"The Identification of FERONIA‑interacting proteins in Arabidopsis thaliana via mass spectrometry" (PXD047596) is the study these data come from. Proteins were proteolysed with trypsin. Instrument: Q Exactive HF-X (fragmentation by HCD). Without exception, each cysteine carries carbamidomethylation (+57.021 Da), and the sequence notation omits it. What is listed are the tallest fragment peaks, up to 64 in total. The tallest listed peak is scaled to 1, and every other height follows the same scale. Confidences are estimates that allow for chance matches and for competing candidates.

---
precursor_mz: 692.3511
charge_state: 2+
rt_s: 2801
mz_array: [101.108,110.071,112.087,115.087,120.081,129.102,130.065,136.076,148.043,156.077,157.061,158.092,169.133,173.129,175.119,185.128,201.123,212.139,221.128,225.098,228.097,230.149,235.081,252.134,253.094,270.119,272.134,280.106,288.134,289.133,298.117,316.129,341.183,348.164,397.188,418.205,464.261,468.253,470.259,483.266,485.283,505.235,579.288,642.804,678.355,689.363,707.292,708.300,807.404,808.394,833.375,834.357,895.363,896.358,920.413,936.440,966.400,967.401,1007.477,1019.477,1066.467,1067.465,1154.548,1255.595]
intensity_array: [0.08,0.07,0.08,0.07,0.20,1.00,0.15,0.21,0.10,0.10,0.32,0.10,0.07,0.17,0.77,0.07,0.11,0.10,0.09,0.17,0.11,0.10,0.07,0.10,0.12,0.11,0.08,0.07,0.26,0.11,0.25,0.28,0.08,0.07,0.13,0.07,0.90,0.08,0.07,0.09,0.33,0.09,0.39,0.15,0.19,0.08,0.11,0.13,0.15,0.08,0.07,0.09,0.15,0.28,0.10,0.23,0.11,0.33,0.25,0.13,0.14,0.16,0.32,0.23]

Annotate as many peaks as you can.
175.12 y1, 464.26 y4, 579.29 y5, 678.36 y6, 807.40 y7, 936.44 y8, 1007.48 y9, 1154.55 y10, 1255.60 y11, 230.15 b2, 158.09 y1-NH3, 212.14 b2-H2O, 101.11 a1, 112.09 immonium R-NH3, 120.08 immonium F

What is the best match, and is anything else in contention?
* KTFAEEVN[+0.9840]AAFR	99%

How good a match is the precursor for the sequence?
The calculated value is m/z 692.3488, and the resulting error is +3.3 ppm.

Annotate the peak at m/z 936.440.
The peak at m/z 936.440 comes from y8, that is, the last 8 residues (EEVNAAFR), charge 1+.

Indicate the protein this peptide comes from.
Glyceraldehyde-3-phosphate dehydrogenase GAPA1, chloroplastic (GAPA1, P25856), residues 312 to 323 (not unique: other genes encoding it, 4).